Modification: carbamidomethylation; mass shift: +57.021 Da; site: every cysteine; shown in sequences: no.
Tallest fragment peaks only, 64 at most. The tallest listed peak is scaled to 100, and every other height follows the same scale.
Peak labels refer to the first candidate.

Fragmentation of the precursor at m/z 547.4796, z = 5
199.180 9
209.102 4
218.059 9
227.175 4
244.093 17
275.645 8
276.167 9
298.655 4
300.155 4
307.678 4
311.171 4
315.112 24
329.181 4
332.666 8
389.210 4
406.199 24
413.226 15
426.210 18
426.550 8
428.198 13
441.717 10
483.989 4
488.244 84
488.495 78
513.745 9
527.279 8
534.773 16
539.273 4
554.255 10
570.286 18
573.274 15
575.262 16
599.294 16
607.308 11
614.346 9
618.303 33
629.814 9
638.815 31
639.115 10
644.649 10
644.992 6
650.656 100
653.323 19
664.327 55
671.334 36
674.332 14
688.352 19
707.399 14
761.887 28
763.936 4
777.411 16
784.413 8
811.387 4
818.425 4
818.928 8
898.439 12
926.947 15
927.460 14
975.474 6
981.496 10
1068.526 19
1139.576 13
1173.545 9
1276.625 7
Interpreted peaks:
276.17,y2+
413.23,y3+
275.65,y4++
607.31,y5+
664.33,y6+
332.67,y6++
777.41,y7+
389.21,y7++
981.50,y9+
1068.53,y10+
534.77,y10++
1139.58,y11+
570.29,y11++
1276.63,y12+
638.82,y12++
426.21,y12+++
688.35,y13++
761.89,y14++
818.43,y15++
898.44,y16++
599.29,y16+++
926.95,y17++
618.30,y17+++
975.47,y18++
650.66,y18+++
300.16,b3+
527.28,b5+
671.33,b7+
784.41,b8+
629.81,y12-H2O++
653.32,b7-H2O+
209.10,internal HA
218.06,internal GC
244.09,internal DQ
315.11,internal PGC
428.20,internal IPGC
575.26,internal PGCIF
674.33,internal PGCIFV
Peptide call: ALDQVSGIPGCIFVHASGFIGGHHTR
Assignment confidence: 0.99
Elemental formula: C121H185N37O34S | Error: +0.4 ppm | Explained intensity: 65% | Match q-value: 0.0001 | Protein: MYG1 exonuclease (Myg1, Q9JK81) | Protein's organism: Mus musculus | Neutral mass: 2732.362 Da | Order not shown by the fragments: A1-D3, Q4-V5, S6-G7, G18-F19, T25-R26

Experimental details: This sample is of Mus musculus origin. The sample: material: macrophages; treatment: vehicle (PBS); extract: K-ε-GG ubiquitin remnant peptide enrichment. The peptides come from proteins digested with trypsin. Instrument used: Q Exactive. Fragmentation used: HCD.